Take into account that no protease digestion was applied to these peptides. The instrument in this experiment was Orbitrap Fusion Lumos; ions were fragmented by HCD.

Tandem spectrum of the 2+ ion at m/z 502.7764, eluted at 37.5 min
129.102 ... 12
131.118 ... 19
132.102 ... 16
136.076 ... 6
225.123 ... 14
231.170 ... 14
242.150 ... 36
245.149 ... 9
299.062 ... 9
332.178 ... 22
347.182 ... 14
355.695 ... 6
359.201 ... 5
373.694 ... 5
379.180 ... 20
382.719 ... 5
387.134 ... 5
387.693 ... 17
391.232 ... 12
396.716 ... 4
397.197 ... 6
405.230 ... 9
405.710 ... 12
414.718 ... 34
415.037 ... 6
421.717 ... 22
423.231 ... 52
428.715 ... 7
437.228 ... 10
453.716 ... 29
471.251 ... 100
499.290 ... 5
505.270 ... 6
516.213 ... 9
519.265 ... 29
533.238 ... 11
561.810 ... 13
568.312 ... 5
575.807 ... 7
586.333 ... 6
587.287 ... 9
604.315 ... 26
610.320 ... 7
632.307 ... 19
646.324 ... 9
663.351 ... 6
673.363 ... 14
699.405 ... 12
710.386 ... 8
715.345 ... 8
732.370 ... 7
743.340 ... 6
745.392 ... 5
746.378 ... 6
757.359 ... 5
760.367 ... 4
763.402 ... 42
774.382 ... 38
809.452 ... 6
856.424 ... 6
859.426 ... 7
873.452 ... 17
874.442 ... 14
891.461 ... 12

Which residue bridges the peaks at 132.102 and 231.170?
The spacing comes out at 99.068. That corresponds to valine (V), residue mass 99.068.

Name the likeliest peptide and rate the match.
LQKEM[Oxidation]QVI
Posterior probability: 99%

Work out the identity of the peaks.
132.102  y1
225.123  b2-NH3
231.170  y2
242.150  b2
373.694  y6-NH3^2
379.180  b6-NH3^2
387.693  b6^2
428.715  b7-NH3^2
437.228  b7^2
499.290  b4
533.238  int. QKEM[Oxidation]
646.324  b5
699.405  y6-CH4SO
710.386  b6-CH4SO
745.392  y6-H2O
746.378  y6-NH3
757.359  b6-NH3
763.402  y6
774.382  b6
809.452  b7-CH4SO
856.424  b7-NH3
873.452  b7
874.442  y7-NH3
891.461  y7

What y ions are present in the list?
y1, y2, y6 and y7.

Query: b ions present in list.
b2, b4, b5, b6 and b7.

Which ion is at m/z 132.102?
m/z 132.102 is identified as y1, representing the last residue (I), charge 1+.